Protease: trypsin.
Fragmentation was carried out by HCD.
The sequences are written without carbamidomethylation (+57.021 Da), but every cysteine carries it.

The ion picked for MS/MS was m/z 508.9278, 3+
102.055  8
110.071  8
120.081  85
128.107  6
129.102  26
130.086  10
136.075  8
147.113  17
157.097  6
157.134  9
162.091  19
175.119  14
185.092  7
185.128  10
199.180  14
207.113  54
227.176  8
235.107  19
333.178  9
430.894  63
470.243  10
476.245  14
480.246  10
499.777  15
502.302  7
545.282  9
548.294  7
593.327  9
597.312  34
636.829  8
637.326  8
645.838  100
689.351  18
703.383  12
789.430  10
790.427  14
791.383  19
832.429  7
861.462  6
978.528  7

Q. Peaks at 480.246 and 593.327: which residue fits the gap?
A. Gap: 113.081 | Match: leucine or isoleucine (L/I) | Residue mass: 113.084

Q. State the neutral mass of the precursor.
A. Subtract 1.00728 from the m/z and multiply the result by 3: 1523.762 Da.

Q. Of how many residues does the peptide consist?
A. 13 residues in total.

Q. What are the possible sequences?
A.
#1 FSPSQQEKLFGEK [almost certain]

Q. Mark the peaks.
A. 102.055 (imm(E)), 120.081 (imm(F)), 129.102 (y1-H2O), 130.086 (y1-NH3), 147.113 (y1), 157.097 (internal-SP-CO), 185.092 (internal-SP), 207.113 (a2), 235.107 (b2), 333.178 (y3), 430.894 (y11 3+), 480.246 (y4), 545.282 (y9-NH3 2+), 593.327 (y5), 597.312 (y10 2+), 636.829 (y11-H2O 2+), 637.326 (y11-NH3 2+), 645.838 (y11 2+), 689.351 (y12 2+), 978.528 (y8)